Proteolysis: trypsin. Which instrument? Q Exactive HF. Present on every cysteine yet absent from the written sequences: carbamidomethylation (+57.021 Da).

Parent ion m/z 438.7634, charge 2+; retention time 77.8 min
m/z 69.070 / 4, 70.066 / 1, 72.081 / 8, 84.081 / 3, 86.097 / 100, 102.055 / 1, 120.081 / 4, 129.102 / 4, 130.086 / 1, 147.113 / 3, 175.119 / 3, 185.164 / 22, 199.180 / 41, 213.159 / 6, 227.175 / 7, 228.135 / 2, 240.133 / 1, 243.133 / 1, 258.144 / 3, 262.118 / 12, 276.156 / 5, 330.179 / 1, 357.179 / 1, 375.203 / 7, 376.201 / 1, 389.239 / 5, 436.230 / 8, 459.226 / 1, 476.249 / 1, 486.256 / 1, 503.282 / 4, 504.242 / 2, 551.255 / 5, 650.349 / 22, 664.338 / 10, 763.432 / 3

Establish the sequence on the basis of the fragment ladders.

Taking the precursor at m/z 438.7634 with its charge of 2+, we get a neutral mass of 875.512 Da.

y series, reading in from the C-terminus, initial value water plus a proton (19.018):
y1 147.113: +128.095 = K
y2 276.156: +129.043 = E
y3 389.239: +113.083 = L/I
y4 503.282: +114.043 = N
y5 650.349: +147.067 = F
y6 763.432: +113.083 = L/I
Intact peptide (MH+) less the final y ion: 113.09 = L/I

The matched peptide is IIFNLEK, calculated mass 875.512 Da. The ladders do not distinguish L from I.

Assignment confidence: 99%
Peak annotations: imm K-NH3 84.08, imm L/I 86.10, imm E 102.06, imm F 120.08, y1-H2O 129.10, y1-NH3 130.09, y1 147.11, a2 199.18, b2 227.18, int NL 228.14, int LE 243.13, y2-H2O 258.14, int FN 262.12, y2 276.16, int NLE 357.18, int IFN 375.20, y3 389.24, y4-NH3 486.26, y4 503.28, int FNLE 504.24, y5 650.35, y6 763.43